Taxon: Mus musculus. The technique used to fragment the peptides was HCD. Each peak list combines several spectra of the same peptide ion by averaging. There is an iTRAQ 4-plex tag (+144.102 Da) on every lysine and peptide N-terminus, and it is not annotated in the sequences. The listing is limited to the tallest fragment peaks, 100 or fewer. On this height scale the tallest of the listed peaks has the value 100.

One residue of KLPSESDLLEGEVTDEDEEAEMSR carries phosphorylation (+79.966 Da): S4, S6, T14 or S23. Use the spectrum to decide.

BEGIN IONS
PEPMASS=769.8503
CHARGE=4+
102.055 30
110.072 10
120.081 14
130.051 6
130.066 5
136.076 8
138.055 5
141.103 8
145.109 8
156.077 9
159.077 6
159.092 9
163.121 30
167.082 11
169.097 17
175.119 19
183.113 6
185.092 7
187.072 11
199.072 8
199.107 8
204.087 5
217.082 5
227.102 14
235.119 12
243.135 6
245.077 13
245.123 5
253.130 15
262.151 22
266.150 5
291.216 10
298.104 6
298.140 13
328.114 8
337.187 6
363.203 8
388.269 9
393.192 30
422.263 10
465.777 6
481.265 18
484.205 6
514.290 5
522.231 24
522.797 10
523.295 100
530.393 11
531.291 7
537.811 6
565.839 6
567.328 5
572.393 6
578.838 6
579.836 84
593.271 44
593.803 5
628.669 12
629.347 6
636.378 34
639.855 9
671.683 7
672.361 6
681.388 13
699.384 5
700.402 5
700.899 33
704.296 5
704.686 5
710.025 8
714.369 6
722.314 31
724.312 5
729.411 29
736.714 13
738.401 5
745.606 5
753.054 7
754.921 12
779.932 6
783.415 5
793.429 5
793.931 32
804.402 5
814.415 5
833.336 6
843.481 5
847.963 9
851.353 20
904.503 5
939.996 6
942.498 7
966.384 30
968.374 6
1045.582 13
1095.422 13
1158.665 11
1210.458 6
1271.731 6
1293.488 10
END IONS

What is seen for b7++ at 523.295, b8++ at 579.836 and b9++ at 636.378 fits T14 and does not fit S6. It is T14, and not S23, that fits y3+ at 393.192, y5+ at 593.271 and y6+ at 722.314. What is seen for b7++ at 523.295, b8++ at 579.836 and b9++ at 636.378 fits T14 and does not fit S4. Localized to T14: KLPSESDLLEGEVT(+79.97)DEDEEAEMSR.

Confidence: confident
Labelled peaks:
- Imm-E, 102.055
- cleaved tag, 145.109
- int. EG-CO, 159.077
- int. PS-H2O, 167.082
- y1+, 175.119
- int. PS, 185.092
- int. EG, 187.072
- int. SE-H2O, 199.072
- int. SE, 217.082
- int. LE, 243.135
- int. DE, 245.077
- y2-NH3+, 245.123
- y2+, 262.151
- y3+, 393.192
- b5++, 422.263
- b6++, 465.777
- b7-H2O++, 514.290
- y4+, 522.231
- b7++, 523.295
- b2+, 530.393
- b8++, 579.836
- y5+, 593.271
- b9++, 636.378
- b10++, 700.899
- y6-H2O+, 704.296
- y6+, 722.314
- b11++, 729.411
- b12++, 793.931
- y7+, 851.353
- b15-H3PO4++, 942.498
- y8+, 966.384
- b7+, 1045.582
- y9+, 1095.422
- b8+, 1158.665
- y10+, 1210.458
- b9+, 1271.731
- y11-H3PO4+, 1293.488